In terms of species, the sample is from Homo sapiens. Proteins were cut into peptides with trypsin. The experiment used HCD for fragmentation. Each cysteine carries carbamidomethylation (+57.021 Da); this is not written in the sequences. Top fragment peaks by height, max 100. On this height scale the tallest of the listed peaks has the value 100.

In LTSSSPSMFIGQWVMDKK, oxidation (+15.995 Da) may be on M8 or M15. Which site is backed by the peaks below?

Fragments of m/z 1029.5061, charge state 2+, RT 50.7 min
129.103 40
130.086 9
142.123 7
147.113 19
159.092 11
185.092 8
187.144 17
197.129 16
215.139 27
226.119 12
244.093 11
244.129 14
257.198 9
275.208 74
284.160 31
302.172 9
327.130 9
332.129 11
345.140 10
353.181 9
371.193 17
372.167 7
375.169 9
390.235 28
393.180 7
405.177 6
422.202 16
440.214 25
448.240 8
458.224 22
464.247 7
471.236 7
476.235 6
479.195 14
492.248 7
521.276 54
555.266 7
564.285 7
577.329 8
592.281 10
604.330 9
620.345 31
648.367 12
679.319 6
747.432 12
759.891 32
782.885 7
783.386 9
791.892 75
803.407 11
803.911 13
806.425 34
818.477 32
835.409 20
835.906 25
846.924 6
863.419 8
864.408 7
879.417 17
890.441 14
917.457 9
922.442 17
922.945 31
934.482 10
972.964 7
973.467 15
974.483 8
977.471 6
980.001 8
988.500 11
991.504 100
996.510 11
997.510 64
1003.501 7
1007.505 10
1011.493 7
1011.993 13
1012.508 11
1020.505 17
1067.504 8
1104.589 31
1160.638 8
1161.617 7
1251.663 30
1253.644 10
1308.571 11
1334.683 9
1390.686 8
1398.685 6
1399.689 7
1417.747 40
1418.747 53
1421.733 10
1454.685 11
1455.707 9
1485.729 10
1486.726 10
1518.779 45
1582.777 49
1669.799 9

The site is M8, that is, LTSSSPSM[Oxidation]FIGQWVMDKK. It is M8, and not M15, that fits y4+ at 521.276, y6+ at 806.425 and y8+ at 991.504.

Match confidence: almost certain
Fragment assignments: 129.103 y1-H2O+; 130.086 y1-NH3+; 147.113 y1+; 159.092 Imm-W; 185.092 SP internal; 187.144 a2+; 197.129 b2-H2O+; 215.139 b2+; 244.129 DK internal; 257.198 y2-H2O+; 275.208 y2+; 284.160 b3-H2O+; 302.172 b3+; 332.129 PSM[Oxidation] internal; 371.193 b4-H2O+; 372.167 GQW internal; 375.169 MDK internal; 390.235 y3+; 448.240 a5+; 458.224 b5-H2O+; 471.236 GQWV internal; 476.235 b5+; 479.195 PSM[Oxidation]F internal; 521.276 y4+; 592.281 PSM[Oxidation]FI internal; 620.345 y5+; 759.891 y13-CH4SO++; 782.885 y13-H2O++; 783.386 y13-NH3++; 791.892 y13++; 803.407 y14-CH4SO++; 803.911 y14-CH4SO++ M+1; 806.425 y6+; 835.409 y14++; 835.906 y14++ M+1; 890.441 y16-CH4SO++; 917.457 y7-NH3+; 922.442 y16++; 922.945 y16++ M+1; 934.482 y7+; 972.964 y17++; 973.467 y17++ M+1; 974.483 y8-NH3+; 991.504 y8+; 997.510 precursor-CH4SO++; 1020.505 precursor-H2O++; 1067.504 b10+; 1104.589 y9+; 1251.663 y10+; 1398.685 y11+; 1399.689 y11+ M+1; 1421.733 y12-CH4SO+; 1485.729 y12+; 1486.726 y12+ M+1; 1518.779 y13-CH4SO+; 1582.777 y13+; 1669.799 y14+